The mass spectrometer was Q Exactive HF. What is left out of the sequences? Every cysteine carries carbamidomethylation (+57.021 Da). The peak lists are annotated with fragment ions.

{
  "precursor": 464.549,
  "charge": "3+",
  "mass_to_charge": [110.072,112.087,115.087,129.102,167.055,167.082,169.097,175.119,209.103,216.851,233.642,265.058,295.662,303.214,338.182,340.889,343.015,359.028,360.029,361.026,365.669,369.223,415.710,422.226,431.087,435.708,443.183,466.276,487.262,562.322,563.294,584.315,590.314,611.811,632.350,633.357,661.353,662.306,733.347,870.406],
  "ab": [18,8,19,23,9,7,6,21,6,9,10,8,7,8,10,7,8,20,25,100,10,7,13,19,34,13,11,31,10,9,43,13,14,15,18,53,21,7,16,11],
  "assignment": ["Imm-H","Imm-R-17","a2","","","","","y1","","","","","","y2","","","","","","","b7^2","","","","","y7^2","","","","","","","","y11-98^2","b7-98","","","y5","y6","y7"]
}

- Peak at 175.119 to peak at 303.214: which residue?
  The step is 128.095; lysine (K) has residue mass 128.095 and matches it.

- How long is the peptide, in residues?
  12 residues.

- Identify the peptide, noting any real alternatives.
  AAS[Phospho]LVHADDEKR - 99%

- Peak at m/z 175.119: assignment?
  Assignment for m/z 175.119: y1, i.e. the last residue (R), charge 1+.